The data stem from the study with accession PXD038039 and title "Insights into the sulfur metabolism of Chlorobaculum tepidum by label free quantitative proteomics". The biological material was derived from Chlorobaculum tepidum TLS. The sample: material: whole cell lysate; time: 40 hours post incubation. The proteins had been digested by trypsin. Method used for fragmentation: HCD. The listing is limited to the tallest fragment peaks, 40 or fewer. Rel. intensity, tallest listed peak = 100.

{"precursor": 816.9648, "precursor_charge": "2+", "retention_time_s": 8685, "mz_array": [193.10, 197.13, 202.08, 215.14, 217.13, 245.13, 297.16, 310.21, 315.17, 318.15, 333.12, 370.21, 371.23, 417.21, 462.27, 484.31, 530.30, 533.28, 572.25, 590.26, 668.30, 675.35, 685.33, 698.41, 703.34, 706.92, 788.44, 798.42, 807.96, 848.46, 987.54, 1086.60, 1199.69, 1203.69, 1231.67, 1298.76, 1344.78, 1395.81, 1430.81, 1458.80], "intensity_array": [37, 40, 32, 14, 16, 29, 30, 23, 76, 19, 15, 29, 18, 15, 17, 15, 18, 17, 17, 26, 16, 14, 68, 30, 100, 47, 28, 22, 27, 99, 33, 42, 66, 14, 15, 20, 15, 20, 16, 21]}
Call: GYPVLVRPSYVLGGR [99%]
Mods: none
Molecular formula: C76H121N21O19
Error: +0.2 ppm
Intensity explained: 48%
Species: Chlorobaculum tepidum
Precursor neutral mass: 1631.915 Da
Residues the ladder does not order: G1-Y2, V6-R7, P8-L12
Fragment matches: y8 (848.46) | y13++ (706.92) | b3 (318.15) | b4 (417.21) | b5 (530.30) | b12 (1344.78) | b14 (1458.80) | y9-NH3 (987.54) | y10-NH3 (1086.60) | y11-NH3 (1199.69) | y12-NH3 (1298.76) | y13-NH3 (1395.81) | y13-NH3++ (698.41) | a2 (193.10) | a14 (1430.81) | parent-H2O++ (807.96) | internal PV (197.13) | internal PVL (310.21)